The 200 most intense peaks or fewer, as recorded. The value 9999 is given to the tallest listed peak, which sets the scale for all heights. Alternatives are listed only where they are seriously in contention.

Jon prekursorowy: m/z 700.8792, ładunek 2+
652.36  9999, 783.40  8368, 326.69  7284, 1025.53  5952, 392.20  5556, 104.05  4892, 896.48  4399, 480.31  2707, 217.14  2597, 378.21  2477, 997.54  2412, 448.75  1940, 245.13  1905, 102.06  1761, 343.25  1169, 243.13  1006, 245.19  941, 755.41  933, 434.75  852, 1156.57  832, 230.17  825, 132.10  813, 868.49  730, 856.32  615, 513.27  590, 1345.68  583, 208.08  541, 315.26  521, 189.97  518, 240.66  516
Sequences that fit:
1. [+229.1629]-LHGDMLEMIL (prob. 99%)
PTMs: a TMT 6/10/11-plex tag on the N-terminus
Explained intensity: 79%
Cleavages seen: 8 of 9
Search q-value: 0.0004
Neutral mass: 1399.744 Da
Peptide ends: one end was not made by the enzyme
Residues the ladder does not order: G3-D4
Identified fragments:
102.06: immonium E
104.05: immonium M
132.10: y1
217.14: internal ML-CO
230.17: intact tag
243.13: internal LE
245.13: internal ML
245.19: y2
315.26: a1
343.25: b1
392.20: b5^2
448.75: b6^2
480.31: b2
513.27: b7^2
652.36: b4
755.41: a5
783.40: b5
868.49: a6
896.48: b6
1025.53: b7
1156.57: b8

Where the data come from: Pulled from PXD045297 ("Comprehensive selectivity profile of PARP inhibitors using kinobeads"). The sample was taken from Homo sapiens. Conditions of this sample: material: lysate mix of HEK293, K-562, HepG2 cells and placenta; method: kinobeads pull-down, TMT labelled. The protease here was trypsin.